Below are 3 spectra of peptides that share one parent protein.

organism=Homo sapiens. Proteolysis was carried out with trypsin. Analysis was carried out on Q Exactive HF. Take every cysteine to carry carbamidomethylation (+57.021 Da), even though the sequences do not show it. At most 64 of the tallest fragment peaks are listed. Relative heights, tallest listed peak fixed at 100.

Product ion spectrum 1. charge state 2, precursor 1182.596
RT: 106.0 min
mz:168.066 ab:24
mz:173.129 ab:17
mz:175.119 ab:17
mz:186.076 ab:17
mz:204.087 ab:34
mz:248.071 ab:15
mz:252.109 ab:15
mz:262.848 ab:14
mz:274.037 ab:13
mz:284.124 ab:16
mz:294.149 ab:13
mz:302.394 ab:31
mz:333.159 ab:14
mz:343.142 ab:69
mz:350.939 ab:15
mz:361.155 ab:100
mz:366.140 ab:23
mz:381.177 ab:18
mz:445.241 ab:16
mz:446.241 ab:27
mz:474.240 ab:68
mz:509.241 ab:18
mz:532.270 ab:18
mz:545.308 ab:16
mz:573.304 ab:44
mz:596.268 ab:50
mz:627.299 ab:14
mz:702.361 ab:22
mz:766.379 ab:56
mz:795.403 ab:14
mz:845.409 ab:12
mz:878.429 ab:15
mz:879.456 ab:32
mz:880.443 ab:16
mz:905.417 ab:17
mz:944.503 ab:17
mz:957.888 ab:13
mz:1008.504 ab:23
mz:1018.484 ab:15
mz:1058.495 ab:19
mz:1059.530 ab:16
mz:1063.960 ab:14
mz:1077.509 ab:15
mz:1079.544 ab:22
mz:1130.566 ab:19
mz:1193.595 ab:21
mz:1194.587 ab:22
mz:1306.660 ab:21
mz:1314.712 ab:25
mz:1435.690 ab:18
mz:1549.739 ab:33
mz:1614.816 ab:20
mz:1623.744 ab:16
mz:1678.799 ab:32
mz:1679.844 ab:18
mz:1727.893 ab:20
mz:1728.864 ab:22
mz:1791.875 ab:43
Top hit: CSLLVLENELNAELGLSGASM[Oxidation]K, confident, 99%
Marked peaks: 248.07 = b2, 294.15 = y2, 333.16 = a3, 343.14 = b3-H2O, 361.16 = b3, 381.18 = y3, 445.24 = y5-CH4SO, 446.24 = a4, 474.24 = b4, 509.24 = y5, 532.27 = y6-CH4SO, 545.31 = a5, 573.30 = b5, 596.27 = y6, 766.38 = y8, 879.46 = y9, 944.50 = y10-CH4SO, 1008.50 = y10, 1079.54 = y11, 1193.60 = y12, 1306.66 = y13, 1435.69 = y14, 1549.74 = y15, 1678.80 = y16, 1727.89 = y17-CH4SO, 1791.88 = y17

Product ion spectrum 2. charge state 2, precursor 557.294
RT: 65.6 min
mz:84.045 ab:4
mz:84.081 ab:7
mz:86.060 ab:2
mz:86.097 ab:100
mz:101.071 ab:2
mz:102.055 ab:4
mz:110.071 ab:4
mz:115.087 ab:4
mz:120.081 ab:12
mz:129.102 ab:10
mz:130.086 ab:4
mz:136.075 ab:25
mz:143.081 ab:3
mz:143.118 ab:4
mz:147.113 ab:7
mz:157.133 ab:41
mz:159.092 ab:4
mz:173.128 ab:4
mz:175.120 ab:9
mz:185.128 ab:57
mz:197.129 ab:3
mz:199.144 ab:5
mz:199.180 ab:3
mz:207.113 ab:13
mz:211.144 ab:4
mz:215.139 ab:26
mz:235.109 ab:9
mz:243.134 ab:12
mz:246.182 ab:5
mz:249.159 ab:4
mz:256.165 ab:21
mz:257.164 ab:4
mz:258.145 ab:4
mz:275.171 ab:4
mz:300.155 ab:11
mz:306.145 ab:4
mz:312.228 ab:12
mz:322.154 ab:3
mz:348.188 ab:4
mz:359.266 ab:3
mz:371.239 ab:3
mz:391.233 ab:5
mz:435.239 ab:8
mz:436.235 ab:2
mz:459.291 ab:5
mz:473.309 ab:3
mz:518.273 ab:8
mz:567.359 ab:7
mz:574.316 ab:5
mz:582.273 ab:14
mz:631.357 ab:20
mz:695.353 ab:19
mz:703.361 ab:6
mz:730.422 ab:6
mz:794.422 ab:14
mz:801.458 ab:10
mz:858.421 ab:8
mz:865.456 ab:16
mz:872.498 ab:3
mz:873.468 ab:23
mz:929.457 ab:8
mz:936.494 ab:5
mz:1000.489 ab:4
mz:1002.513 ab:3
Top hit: LAAYLM[Oxidation]LM[Oxidation]R, confident, 99%
Marked peaks: 86.10 = Imm-L/I, 115.09 = AA-CO internal, 136.08 = Imm-Y, 143.08 = AA internal, 157.13 = a2, 175.12 = y1, 185.13 = b2, 207.11 = AY-CO internal, 235.11 = AY internal, 256.17 = b3, 306.15 = AAY internal, 322.15 = y2, 371.24 = y3-CH4SO, 435.24 = y3, 518.27 = y4-CH4SO, 582.27 = y4, 631.36 = y5-CH4SO, 695.35 = y5, 794.42 = y6-CH4SO, 858.42 = y6, 865.46 = y7-CH4SO, 929.46 = y7, 936.49 = y8-CH4SO, 1000.49 = y8

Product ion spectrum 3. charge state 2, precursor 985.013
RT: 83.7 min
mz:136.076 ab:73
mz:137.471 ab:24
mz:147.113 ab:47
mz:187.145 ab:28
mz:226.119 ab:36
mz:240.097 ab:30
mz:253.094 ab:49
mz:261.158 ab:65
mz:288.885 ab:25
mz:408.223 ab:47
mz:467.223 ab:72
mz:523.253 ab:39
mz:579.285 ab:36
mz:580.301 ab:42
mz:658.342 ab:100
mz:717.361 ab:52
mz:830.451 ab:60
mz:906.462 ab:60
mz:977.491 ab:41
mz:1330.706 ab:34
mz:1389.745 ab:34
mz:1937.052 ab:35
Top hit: TIHDLHLFIENIDFNK, confident, 99%
Marked peaks: 147.11 = y1, 187.15 = a2, 253.09 = HD internal, 261.16 = y2, 408.22 = y3, 467.22 = b4, 523.25 = y4, 580.30 = b5, 658.34 = b11-H2O²⁺, 717.36 = b6, 830.45 = b7

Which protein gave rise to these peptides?
Apolipoprotein B-100 (APOB, P04114).